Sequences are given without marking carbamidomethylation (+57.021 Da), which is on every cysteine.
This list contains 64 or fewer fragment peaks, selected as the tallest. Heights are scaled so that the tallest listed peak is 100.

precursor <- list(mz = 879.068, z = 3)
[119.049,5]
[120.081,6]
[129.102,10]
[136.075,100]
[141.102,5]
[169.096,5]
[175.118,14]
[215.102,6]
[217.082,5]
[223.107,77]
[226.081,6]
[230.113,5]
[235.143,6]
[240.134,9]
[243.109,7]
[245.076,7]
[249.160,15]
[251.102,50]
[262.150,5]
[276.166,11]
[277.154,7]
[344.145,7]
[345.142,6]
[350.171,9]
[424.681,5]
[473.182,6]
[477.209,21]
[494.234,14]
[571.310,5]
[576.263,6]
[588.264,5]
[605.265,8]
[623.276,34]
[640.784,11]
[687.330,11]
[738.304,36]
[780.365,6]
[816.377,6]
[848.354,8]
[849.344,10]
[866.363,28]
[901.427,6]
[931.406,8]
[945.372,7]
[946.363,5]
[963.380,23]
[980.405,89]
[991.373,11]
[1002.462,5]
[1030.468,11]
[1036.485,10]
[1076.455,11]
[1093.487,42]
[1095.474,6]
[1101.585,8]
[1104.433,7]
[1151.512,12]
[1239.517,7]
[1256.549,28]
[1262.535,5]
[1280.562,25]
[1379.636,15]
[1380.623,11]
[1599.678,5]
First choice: SYVDTQDKVDEVYLNQDEW(diox)TR (prob. 0.90)
Molecular formula: C113H167N29O44 | Intensity explained: 79% | Cleavages seen: 14 of 20
Assigned peaks: [(136.075, "Y immonium"), (980.405, "y7"), (223.107, "a2"), (251.102, "b2"), (1093.487, "y8"), (738.304, "y5"), (623.276, "y4"), (866.363, "y6"), (1256.549, "y9"), (1280.562, "b11"), (963.380, "y7-NH3"), (477.209, "y3-NH3"), (249.160, "int. YL-CO"), (1379.636, "b12"), (494.234, "y3"), (175.118, "y1"), (1151.512, "b10"), (640.784, "b11^2+"), (1076.455, "y8-NH3"), (276.166, "y2"), (1036.485, "b9"), (350.171, "b3"), (605.265, "y4-H2O"), (848.354, "y6-H2O"), (344.145, "int. VDE"), (243.109, "int. NQ"), (1239.517, "y9-NH3"), (277.154, "int. YL"), (245.076, "int. DE"), (215.102, "int. VD"), (576.263, "b10^2+"), (345.142, "int. DTQ"), (1599.678, "y12"), (230.113, "int. TQ"), (424.681, "y6-H2O^2+"), (217.082, "int. DT")]

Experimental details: Cleaved with trypsin. Mass spectrometer: Q Exactive. Fragmentation method: HCD.